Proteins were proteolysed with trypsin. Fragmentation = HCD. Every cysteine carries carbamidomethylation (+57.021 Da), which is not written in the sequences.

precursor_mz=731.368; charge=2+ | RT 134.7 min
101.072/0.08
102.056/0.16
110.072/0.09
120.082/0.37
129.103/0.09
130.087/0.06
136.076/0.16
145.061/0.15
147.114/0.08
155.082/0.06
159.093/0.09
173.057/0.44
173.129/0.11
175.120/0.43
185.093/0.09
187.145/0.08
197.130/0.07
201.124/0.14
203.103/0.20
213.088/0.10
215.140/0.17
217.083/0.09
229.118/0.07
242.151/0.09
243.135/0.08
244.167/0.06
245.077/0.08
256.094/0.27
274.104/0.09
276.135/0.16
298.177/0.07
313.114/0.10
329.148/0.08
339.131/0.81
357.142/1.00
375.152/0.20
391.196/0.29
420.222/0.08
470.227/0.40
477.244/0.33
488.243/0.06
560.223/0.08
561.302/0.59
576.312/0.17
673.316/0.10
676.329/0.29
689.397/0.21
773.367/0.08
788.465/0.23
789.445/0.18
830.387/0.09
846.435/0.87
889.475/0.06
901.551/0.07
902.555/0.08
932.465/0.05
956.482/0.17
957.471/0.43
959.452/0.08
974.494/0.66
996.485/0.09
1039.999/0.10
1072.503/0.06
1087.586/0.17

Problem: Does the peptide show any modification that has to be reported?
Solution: Yes, list carbamylation on the N-terminus.

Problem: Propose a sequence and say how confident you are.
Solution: [+43.0058]-ETTIQGLDGLSER (confidence 0.99)

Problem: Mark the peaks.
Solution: y1 +R 175.120, y3 +SE 391.196, y5 +GL 561.302, y6 +D 676.329, y8 +GL 846.435, y9 +Q 974.494, y10 +I 1087.586, b1 +[+43.0058]-E 173.057, b2 +T 274.104, b3 +T 375.152, b6 +IQG 673.316, y9-H2O 956.482, y9-NH3 957.471, b2-H2O 256.094, b3-H2O 357.142, b4-H2O 470.227, a1 145.061, int LS-CO 173.129, int TT-H2O 185.093, int TI-CO 187.145, int TI-H2O 197.130, int LS 201.124, int TT 203.103, int TI 215.140, int SE 217.083, int LD 229.118, int IQ 242.151, imm Q 101.072, imm E 102.056

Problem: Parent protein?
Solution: Fructose-bisphosphate aldolase B (ALDOB, P05062), residues 122 to 134.

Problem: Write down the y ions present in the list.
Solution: y1, y3, y5, y6, y8, y9 and y10.